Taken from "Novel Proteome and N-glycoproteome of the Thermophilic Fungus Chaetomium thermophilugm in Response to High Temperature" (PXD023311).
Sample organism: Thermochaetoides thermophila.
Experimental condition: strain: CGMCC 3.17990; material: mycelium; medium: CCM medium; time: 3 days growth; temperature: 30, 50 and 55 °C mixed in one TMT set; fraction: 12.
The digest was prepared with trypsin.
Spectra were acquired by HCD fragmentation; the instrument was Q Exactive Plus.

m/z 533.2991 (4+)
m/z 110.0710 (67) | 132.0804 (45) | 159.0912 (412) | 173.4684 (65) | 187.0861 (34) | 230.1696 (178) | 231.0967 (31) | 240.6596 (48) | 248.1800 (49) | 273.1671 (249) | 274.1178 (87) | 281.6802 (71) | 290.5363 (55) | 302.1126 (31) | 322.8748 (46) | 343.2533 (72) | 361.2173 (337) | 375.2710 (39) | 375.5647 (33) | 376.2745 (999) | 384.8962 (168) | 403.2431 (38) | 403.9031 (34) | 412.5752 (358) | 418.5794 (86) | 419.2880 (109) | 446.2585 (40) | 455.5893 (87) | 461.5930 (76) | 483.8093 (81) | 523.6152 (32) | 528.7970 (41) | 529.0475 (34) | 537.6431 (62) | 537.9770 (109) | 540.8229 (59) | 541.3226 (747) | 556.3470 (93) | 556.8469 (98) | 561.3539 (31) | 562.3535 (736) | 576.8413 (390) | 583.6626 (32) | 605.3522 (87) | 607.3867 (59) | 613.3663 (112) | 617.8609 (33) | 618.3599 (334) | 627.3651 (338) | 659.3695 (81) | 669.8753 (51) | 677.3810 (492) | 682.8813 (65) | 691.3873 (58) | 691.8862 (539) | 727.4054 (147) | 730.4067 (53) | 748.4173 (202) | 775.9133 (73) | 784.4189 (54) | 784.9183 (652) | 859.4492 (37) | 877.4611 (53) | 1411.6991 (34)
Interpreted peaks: 376.2745 is y1, 562.3535 is y2, 281.6802 is y2 2+, 677.3810 is y3, 748.4173 is y4, 877.4611 is y5, 343.2533 is b1, 240.6596 is b2 2+, 419.2880 is b3 2+, 483.8093 is b4 2+, 322.8748 is b4 3+, 541.3226 is b5 2+, 361.2173 is b5 3+, 576.8413 is b6 2+, 384.8962 is b6 3+, 627.3651 is b7 2+, 418.5794 is b7 3+, 691.8862 is b8 2+, 461.5930 is b8 3+, 727.4054 is b9 2+, 784.9183 is b10 2+, 523.6152 is b10 3+, 273.1671 is y2-NH3 2+, 659.3695 is y3-H2O, 730.4067 is y4-H2O, 859.4492 is y5-H2O, 618.3599 is b7-H2O 2+, 682.8813 is b8-H2O 2+, 775.9133 is b10-H2O 2+, 528.7970 is p-H2O 4+, 529.0475 is p-NH3 4+, 231.0967 is TE internal, 274.1178 is DW-CO internal, 302.1126 is DW internal, 110.0710 is Imm-H, 159.0912 is Imm-W, 230.1696 is whole tag
Candidate sequences:
1) [TMT6plex]-LHK[TMT6plex]EDATEADWK[TMT6plex] (0.99)
Modified residues: a TMT 6/10/11-plex tag on the N-terminus, a TMT 6/10/11-plex tag on K3 and a TMT 6/10/11-plex tag on K12
Molecular formula: C87[13C]12H155N20[15N]3O28
Theoretical neutral mass: 2129.1726 Da
From protein: inositol-3-phosphate synthase (CTHT_0052500, G0SDP4)
Observed mass: 2129.167 Da